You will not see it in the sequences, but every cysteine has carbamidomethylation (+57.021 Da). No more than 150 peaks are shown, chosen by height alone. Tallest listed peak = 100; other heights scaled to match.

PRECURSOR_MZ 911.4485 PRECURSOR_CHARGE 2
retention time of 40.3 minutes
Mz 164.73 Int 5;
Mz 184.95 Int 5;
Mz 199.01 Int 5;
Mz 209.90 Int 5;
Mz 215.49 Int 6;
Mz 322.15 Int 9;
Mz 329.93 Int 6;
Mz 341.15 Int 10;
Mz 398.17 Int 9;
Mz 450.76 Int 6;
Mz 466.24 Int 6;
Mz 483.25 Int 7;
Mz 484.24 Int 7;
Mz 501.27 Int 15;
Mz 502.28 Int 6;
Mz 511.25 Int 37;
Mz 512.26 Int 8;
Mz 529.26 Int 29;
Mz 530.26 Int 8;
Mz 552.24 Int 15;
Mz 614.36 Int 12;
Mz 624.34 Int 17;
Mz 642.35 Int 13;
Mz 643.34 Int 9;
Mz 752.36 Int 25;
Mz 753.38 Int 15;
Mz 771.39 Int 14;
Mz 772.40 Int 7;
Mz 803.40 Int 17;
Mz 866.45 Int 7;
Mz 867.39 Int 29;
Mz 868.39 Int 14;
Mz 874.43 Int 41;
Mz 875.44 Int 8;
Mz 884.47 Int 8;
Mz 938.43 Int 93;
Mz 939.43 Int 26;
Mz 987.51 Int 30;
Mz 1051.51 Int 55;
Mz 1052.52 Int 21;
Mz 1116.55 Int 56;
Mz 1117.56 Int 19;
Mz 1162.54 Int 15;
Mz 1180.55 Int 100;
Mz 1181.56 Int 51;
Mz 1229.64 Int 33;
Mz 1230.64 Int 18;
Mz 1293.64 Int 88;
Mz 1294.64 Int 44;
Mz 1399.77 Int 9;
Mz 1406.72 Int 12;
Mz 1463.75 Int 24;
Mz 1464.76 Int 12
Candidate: GATEGLIEIADTVTEM(ox)R
Conf.: 0.99
Elemental formula: C75H128N20O30S; Precursor mass error: -0.1 ppm; Matched intensity: 91%; Bonds covered: 10 of 16; Source protein: Cob(I)yrinic acid a,c-diamide adenosyltransferase (cobO, A0A0D8FXZ1); Protein's organism: Ferrimicrobium acidiphilum; Measured neutral mass: 1820.882 Da; Residues whose order the peaks leave open: G1-E4, T12-V13, T14-E15, M16-R17
Assigned peaks: 322.15 y2+, 341.15 b4-H2O+, 398.17 b5-H2O+, 501.27 a6+, 511.25 b6-H2O+, 512.26 b6-H2O+ isotope, 529.26 b6+, 530.26 b6+ isotope, 552.24 y4+, 624.34 b7-H2O+, 642.35 b7+, 752.36 y6+, 753.38 b8-H2O+, 771.39 b8+, 772.40 b8+ isotope, 803.40 y7-CH4SO+, 867.39 y7+, 868.39 y7+ isotope, 874.43 y16-NH3++, 884.47 b9+, 938.43 y8+, 939.43 y8+ isotope, 987.51 y9-CH4SO+, 1051.51 y9+, 1052.52 y9+ isotope, 1116.55 y10-CH4SO+, 1117.56 y10-CH4SO+ isotope, 1162.54 y10-H2O+, 1180.55 y10+, 1181.56 y10+ isotope, 1229.64 y11-CH4SO+, 1230.64 y11-CH4SO+ isotope, 1293.64 y11+, 1294.64 y11+ isotope, 1406.72 y12+, 1463.75 y13+, 1464.76 y13+ isotope

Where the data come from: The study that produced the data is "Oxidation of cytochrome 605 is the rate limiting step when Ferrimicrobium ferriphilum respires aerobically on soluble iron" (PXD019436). Sample from Ferrimicrobium acidiphilum DSM 19497. Sample details: strain: DSM 19497; material: cells. For digestion, trypsin was used. Data were collected with HCD fragmentation on Orbitrap Fusion.